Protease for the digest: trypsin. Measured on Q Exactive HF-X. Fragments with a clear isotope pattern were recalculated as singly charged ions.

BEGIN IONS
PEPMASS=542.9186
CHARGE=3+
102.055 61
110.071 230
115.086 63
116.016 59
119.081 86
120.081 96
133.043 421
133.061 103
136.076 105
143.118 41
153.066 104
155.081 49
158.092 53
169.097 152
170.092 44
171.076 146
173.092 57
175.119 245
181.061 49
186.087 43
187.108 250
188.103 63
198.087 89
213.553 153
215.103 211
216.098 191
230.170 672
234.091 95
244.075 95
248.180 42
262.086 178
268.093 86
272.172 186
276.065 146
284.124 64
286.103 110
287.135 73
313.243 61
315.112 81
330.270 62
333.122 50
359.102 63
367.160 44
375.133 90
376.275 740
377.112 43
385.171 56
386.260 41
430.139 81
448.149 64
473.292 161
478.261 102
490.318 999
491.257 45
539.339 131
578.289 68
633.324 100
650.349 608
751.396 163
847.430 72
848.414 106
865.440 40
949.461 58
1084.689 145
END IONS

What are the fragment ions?
| m/z | ion |
|---|---|
| 376.275 | y1 |
| 490.318 | y2 |
| 650.349 | y3 |
| 751.396 | y4 |
| 865.440 | y5 |
| 215.103 | b2 |
| 375.133 | b3 |
| 473.292 | y2-NH3 |
| 633.324 | y3-NH3 |
| 847.430 | y5-H2O |
| 848.414 | y5-NH3 |
| 949.461 | y6-NH3 |
| 187.108 | a2 |
| 287.135 | internal TAN |
| 315.112 | internal C(cam)TA-H2O |
| 333.122 | internal C(cam)TA |
| 359.102 | internal DC(cam)T-H2O |
| 377.112 | internal DC(cam)T |
| 448.149 | internal DC(cam)TA |
| 133.043 | Imm-C(cam) |
| 230.170 | intact tag |

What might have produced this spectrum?
VDC(cam)TANTNTC(cam)NK(tmt)
Certainty: near certain
Alternative assignments: none in contention

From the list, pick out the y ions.
y1, y2, y3, y4 and y5.

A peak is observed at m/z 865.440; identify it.
At m/z 865.440 the ion is y5, which denotes the last 5 residues (NTCNK), charge 1+.

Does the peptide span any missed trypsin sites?
None.

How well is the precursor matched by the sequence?
Error in ppm: 0.0 (calculated m/z 542.9186).